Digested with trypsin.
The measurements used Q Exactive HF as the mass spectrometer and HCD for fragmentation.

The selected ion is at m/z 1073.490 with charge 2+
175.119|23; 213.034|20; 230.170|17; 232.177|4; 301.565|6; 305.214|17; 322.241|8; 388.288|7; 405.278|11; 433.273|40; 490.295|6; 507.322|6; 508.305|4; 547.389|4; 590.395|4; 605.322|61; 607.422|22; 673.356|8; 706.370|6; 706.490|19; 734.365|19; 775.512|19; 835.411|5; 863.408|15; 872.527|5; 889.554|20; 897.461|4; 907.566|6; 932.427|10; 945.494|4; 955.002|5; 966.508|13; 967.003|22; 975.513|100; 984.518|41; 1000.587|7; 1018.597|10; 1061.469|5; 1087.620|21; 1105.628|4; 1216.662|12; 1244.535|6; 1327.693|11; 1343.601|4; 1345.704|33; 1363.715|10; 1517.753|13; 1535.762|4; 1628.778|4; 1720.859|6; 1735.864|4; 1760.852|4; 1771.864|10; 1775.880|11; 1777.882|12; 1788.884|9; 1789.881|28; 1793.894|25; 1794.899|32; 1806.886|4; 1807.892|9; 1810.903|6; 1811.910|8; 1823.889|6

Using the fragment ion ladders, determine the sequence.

The precursor ion (m/z 1073.490, charge 2+) has a neutral mass of 2144.965 Da.

y series read C-terminus first; origin at water plus a proton (19.018):
y1 175.119: +156.101 = R
y2 607.422: +432.303 = K(+304.21)
y3 706.490: +99.068 = V
Last y ion to MH+: 1439.48 = an unread stretch

b ladder (N-terminus first), start = proton (1.007):
b1 433.273: +432.266 = Q with the terminal +304.21
b2 490.295: +57.022 = G
b3 605.322: +115.027 = D
b4 734.365: +129.043 = E
b5 863.408: +129.043 = E

b 863.408 plus y 706.490 differs from the neutral mass plus two protons by 577.08 = an unread stretch

From these steps alone: [TMTpro]-QGDEE<gap 577.08>VK[TMTpro]R.

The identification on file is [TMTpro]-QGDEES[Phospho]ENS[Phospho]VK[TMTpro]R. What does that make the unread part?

577.08 = S[Phospho]ENS[Phospho] (calculated 577.082)
Peptide mass: 2144.964 Da (calculated).

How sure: 99%
Annotated peaks: {"y1": 175.119, "whole tag": 305.214, "a1": 405.278, "b1": 433.273, "b2": 490.295, "y2-NH3": 590.395, "b3": 605.322, "y2": 607.422, "a4": 706.370, "y3": 706.490, "b4": 734.365, "y4-H3PO4": 775.512, "a5": 835.411, "b5": 863.408, "y5-H3PO4": 889.554, "b6-H3PO4": 932.427, "y6-H3PO4": 1018.597, "b7-H3PO4": 1061.469}